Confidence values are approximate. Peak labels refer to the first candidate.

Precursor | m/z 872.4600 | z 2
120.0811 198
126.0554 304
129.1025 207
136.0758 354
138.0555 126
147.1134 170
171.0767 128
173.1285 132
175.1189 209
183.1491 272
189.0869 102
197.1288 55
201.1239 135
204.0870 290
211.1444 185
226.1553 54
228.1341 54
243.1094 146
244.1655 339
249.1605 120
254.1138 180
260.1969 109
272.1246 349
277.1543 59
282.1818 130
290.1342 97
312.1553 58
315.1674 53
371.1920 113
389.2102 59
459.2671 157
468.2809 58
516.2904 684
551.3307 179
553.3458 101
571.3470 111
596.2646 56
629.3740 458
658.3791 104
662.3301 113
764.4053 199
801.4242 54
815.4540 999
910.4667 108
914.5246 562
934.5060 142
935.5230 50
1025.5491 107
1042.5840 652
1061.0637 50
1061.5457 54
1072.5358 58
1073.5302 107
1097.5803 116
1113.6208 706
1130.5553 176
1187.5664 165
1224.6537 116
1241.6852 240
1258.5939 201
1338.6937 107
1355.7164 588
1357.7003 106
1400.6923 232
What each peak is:
- y1 +R, 175.1189
- y4 +GNL, 459.2671
- y5 +G, 516.2904
- y6 +I, 629.3740
- y7 +W, 815.4540
- y8 +V, 914.5246
- y9 +Q, 1042.5840
- y10 +A, 1113.6208
- y11 +Q, 1241.6852
- y12 +N, 1355.7164
- b2 +TS, 189.0869
- b3 +T, 290.1342
- b4 +V, 389.2102
- y9-NH3, 1025.5491
- y11-NH3, 1224.6537
- y12-NH3, 1338.6937
- b2-H2O, 171.0767
- b3-H2O, 272.1246
- b4-H2O, 371.1920
- int. TV-CO, 173.1285
- int. TV, 201.1239
- int. QV, 228.1341
- int. NQ, 243.1094
- int. TVN, 315.1674
Peptide call: TSTVNQAQVWIGGNLR - almost certain
Error: -0.5 ppm
Share of listed intensity explained: 55%
Bonds covered: 12 of 15
Taxon: Homo sapiens
Neutral mass: 1742.905 Da

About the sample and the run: Organism of origin: Homo sapiens. Recorded for this sample: material: colon mucosa biopsy (sigmoid); clinical group: ulcerative colitis (non-inflamed tissue); method: nanoLC C18, Q Exactive Plus, positive DDA, label-free. Fragmentation | HCD.